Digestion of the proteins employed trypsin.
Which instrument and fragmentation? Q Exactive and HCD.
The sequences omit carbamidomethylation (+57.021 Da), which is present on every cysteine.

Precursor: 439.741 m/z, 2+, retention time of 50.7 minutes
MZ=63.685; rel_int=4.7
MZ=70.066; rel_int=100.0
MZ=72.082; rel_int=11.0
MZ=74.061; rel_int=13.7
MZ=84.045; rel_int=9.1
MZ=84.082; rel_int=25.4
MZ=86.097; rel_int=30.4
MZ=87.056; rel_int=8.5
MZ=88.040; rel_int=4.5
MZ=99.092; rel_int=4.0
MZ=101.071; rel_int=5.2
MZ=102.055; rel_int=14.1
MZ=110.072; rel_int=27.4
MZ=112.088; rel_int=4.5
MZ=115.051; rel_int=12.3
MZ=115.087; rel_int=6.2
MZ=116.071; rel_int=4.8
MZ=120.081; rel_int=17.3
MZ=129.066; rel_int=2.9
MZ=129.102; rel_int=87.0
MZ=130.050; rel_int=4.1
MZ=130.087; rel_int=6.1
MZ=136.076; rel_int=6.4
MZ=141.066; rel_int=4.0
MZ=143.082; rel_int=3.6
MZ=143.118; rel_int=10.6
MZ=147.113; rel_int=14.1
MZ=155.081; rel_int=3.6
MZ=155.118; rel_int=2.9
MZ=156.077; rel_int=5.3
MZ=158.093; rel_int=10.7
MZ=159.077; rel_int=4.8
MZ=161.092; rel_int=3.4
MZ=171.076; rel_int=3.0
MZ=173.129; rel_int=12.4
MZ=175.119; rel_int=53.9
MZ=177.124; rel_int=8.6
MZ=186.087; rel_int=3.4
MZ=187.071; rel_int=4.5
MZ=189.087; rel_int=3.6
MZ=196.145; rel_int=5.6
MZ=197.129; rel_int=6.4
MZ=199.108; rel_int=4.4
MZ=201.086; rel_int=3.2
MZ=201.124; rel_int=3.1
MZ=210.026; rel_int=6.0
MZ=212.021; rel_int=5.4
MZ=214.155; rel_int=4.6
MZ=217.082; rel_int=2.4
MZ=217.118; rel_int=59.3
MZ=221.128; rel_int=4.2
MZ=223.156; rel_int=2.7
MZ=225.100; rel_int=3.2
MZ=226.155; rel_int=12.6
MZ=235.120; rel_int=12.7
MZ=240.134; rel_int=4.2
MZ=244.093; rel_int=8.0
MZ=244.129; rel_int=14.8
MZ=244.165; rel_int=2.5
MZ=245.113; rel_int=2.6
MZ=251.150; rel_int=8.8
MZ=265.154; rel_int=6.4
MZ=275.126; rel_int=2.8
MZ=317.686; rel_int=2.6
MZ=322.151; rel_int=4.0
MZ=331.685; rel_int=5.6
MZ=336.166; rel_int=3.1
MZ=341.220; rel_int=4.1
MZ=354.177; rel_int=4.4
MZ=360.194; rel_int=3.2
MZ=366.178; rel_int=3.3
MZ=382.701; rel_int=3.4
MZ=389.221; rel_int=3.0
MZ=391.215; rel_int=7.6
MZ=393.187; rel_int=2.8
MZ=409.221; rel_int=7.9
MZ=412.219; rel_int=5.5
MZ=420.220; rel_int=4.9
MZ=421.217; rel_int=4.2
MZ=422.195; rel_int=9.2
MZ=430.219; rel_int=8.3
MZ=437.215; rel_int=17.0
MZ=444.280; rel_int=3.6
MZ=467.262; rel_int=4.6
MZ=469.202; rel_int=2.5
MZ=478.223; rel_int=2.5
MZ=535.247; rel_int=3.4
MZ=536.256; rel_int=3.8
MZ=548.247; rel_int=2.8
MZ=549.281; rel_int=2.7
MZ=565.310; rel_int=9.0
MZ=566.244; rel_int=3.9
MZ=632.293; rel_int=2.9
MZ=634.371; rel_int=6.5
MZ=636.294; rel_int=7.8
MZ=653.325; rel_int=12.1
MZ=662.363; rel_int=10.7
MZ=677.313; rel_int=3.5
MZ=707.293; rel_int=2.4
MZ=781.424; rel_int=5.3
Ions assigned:
70.066 → imm(P)
217.118 → y2
86.097 → imm(L/I)
110.072 → imm(H)
84.082 → imm(K-NH3)
437.215 → internal-ADIH
102.055 → y1-H2O
74.061 → imm(T)
226.155 → b2
653.325 → y6
662.363 → b6
391.215 → y7²⁺
634.371 → a6
331.685 → b6²⁺
412.219 → b4
781.424 → y7
467.262 → y4
88.040 → imm(D)
199.108 → y2-H2O
354.177 → y3
382.701 → y7-NH3²⁺
366.178 → internal-DIH
336.166 → y3-H2O
Candidates:
- PKADIHPT 0.95
PTMs: none
Peptide ends: one end was not made by the enzyme